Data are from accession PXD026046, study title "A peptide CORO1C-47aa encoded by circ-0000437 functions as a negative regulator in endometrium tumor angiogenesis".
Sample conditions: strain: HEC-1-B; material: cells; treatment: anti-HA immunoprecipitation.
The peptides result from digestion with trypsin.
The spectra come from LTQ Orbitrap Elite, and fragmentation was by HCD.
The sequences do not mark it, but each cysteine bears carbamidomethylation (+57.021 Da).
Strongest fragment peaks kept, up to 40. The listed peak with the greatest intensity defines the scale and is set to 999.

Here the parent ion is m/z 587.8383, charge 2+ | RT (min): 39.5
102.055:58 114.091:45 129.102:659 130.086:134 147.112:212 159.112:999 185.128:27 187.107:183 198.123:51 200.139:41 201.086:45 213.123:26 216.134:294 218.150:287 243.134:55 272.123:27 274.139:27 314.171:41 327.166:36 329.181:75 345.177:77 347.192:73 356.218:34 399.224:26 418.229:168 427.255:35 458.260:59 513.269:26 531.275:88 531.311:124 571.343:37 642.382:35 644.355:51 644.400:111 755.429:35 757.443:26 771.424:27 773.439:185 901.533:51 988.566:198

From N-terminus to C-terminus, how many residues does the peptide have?
Residue count: 11.

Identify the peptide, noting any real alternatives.
SVSKEILAEAK (prob. 0.99)

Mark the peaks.
imm(E): 102.055
y1-H2O: 129.102
y1-NH3: 130.086
y1: 147.112
a2: 159.112
internal LA: 185.128
b2: 187.107
internal SK-H2O: 198.123
y2-H2O: 200.139
internal AE: 201.086
internal SK: 216.134
y2: 218.150
internal EI: 243.134
internal AEA: 272.123
b3: 274.139
b6-NH3++: 314.171
internal SKE-H2O: 327.166
y3-H2O: 329.181
internal SKE: 345.177
y3: 347.192
internal EIL: 356.218
y4: 418.229
internal EILA: 427.255
internal SKEI: 458.260
b5-H2O: 513.269
b5: 531.275
y5: 531.311
b6: 644.355
y6: 644.400
y7-H2O: 755.429
b7: 757.443
y7: 773.439
y8: 901.533
y9: 988.566

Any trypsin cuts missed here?
The enzyme failed to cut after K4, giving a count of 1.